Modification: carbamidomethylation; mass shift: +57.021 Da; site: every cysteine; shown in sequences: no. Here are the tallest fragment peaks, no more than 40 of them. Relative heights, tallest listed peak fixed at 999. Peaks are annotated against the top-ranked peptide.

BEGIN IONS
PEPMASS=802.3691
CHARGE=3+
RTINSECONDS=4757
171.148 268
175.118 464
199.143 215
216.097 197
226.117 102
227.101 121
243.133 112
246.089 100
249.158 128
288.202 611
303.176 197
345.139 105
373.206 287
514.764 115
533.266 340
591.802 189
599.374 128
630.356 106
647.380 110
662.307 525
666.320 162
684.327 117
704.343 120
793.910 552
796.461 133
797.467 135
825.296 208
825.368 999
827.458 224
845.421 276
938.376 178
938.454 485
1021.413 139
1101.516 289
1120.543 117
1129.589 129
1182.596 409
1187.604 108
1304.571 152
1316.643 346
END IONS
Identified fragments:
y1 +R	175.118
y2 +Q	303.176
y4 +TE	533.266
y5 +E	662.307
y6 +Y	825.368
y7 +L	938.454
y8 +Y	1101.516
b2 +VV	199.143
b8	845.421
b12	1304.571
a2	171.148
internal-QTD	345.139
Best match: VVTTGVCQTDNEYLYETEQR
Certainty: 0.90
Alternative assignments: none in contention
PTMs: only the fixed ones
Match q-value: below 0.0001
Protein: Alcohol dehydrogenase 5-like (LOC115569221, A0A671YHK2)
Position in protein: 72-91
Protein's organism: Sparus aurata
Precursor neutral mass: 2404.085 Da
Residues the ladder does not order: T3-Q8, T9-E12, T17-E18

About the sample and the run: Sample source (organism): Sparus aurata. Sample details: material: skin mucus; treatment: hypoxia. Enzyme used for proteolysis: trypsin. Note that the instrument was Q Exactive.